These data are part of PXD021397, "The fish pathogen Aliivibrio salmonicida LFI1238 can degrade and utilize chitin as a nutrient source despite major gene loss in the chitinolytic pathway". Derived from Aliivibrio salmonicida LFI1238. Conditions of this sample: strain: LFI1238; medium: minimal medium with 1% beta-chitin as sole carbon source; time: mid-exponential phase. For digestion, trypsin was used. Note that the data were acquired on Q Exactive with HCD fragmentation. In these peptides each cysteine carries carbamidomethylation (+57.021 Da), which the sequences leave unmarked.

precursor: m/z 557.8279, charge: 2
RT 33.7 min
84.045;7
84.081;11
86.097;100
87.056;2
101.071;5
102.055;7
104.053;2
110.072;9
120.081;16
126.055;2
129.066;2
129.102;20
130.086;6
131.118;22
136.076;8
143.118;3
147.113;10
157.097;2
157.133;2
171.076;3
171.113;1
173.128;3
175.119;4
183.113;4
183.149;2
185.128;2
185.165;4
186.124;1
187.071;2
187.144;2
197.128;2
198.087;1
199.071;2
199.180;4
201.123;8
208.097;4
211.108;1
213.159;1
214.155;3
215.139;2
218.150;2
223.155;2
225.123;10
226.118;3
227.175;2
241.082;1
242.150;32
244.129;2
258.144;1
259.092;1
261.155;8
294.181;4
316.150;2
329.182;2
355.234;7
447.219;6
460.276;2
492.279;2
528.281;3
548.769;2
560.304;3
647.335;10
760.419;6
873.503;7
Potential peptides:
1. LQLISLGENK - 99%
Modifications: none; Elemental formula: C49H87N13O16; Explained intensity: 71%; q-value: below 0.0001; Protein: Outer membrane efflux protein (VSAL_II0019, B6EQ11); Protein positions: 121-130
What each peak is: 84.05 (imm(E-H2O)), 84.08 (imm(K-NH3)), 86.10 (imm(L/I)), 87.06 (imm(N)), 101.07 (imm(Q)), 102.06 (imm(E)), 129.10 (y1-H2O), 130.09 (y1-NH3), 143.12 (internal LG-CO), 147.11 (y1), 171.11 (internal LG), 173.13 (internal IS-CO), 183.11 (internal IS-H2O), 187.07 (internal GE), 199.18 (internal LI-CO), 201.12 (internal IS), 214.16 (a2), 225.12 (b2-NH3), 227.18 (internal LI), 242.15 (b2), 244.13 (y2-NH3), 258.14 (internal SLG), 261.16 (y2), 355.23 (b3), 447.22 (y4), 492.28 (y9-H2O^2), 560.30 (y5), 647.34 (y6), 760.42 (y7), 873.50 (y8)